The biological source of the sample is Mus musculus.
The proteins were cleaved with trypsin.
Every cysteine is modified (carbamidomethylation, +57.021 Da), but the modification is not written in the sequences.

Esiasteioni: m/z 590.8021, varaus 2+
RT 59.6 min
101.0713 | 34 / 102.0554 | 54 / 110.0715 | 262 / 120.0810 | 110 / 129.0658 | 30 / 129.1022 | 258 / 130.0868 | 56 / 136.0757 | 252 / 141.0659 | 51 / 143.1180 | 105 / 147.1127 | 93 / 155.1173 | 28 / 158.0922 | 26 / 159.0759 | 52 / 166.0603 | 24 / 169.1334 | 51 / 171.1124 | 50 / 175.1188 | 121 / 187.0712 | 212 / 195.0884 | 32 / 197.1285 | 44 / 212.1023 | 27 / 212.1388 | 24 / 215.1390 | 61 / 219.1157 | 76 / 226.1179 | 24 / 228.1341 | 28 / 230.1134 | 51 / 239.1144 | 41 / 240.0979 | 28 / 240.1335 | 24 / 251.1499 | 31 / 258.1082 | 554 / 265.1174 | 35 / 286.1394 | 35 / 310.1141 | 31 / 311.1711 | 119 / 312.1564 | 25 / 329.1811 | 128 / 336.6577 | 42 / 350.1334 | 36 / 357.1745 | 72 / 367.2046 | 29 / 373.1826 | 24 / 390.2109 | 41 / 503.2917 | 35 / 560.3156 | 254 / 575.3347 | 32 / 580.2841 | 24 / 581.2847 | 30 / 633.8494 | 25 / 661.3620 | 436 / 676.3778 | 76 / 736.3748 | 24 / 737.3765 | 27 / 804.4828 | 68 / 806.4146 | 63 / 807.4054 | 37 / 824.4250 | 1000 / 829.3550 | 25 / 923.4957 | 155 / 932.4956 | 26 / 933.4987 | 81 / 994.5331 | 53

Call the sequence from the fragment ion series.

Neutral mass 1179.590 Da (precursor m/z 590.8021, 2+).

In the y series, reading runs from the C-terminus and begins at water plus a proton (19.018):
y1 175.1188: +156.1010 = R
y3 390.2109: +215.0921 = a gap that could be N + T, or Q + S
y4 503.2917: +113.0808 = L/I
y5 560.3156: +57.0239 = G
y6 661.3620: +101.0464 = T
y7 824.4250: +163.0630 = Y
y8 923.4957: +99.0707 = V
y9 994.5331: +71.0374 = A
Between the last y ion and the whole peptide (MH+): 186.06 = a gap that could be W, or A + D, or E + G

Beginning at a proton (1.007), read the b ions from the N-terminus:
b? 187.0712: +186.0639 = a gap that could be W, or A + D, or E + G
b? 258.1082: +71.0370 = A
b? 357.1745: +99.0663 = V

Result: (186.0639 Da)AVYTGL(215.0921 Da)R, incomplete where a mass is shown. L = Leu or Ile.

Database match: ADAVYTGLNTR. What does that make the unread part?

AD accounts for the 186.0639 gap (calc. 186.064).
NT accounts for the 215.0921 gap (calc. 215.091).
The peptide's calculated mass is 1179.588 Da.

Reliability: 99%
Assigned peaks: {"175.1188": "y1", "390.2109": "y3", "503.2917": "y4", "560.3156": "y5", "661.3620": "y6", "824.4250": "y7", "923.4957": "y8", "994.5331": "y9", "187.0712": "b2", "258.1082": "b3", "357.1745": "b4", "158.0922": "y1-NH3", "373.1826": "y3-NH3", "806.4146": "y7-H2O", "807.4054": "y7-NH3", "240.0979": "b3-H2O", "159.0759": "a2", "230.1134": "a3", "329.1811": "a4", "143.1180": "int. AV-CO", "171.1124": "int. AV", "228.1341": "int. LN", "265.1174": "int. YT", "286.1394": "int. DAV", "136.0757": "immonium Y"}